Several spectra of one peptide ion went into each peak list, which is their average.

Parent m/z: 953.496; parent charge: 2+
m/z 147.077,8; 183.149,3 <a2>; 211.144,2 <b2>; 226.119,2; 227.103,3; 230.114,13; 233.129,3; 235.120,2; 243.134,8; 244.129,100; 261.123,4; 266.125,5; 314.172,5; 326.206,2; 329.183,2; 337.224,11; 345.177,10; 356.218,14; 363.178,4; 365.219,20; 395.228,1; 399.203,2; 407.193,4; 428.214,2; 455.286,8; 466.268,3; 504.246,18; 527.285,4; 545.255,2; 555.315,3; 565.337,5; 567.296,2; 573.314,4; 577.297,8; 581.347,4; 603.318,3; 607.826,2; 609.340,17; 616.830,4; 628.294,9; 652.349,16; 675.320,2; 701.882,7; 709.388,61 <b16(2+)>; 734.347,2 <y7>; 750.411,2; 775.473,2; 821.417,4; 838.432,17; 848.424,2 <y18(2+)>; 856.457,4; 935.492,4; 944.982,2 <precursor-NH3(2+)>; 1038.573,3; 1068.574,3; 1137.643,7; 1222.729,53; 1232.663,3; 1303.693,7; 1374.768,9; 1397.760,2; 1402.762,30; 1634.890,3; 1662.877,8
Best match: PLVGGHEGAGVVVGMGENVK [0.55]; DRGLLNRVM[+15.9949]LSMDITR [0.05]

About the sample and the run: Derived from Escherichia coli. Fragmentation by HCD.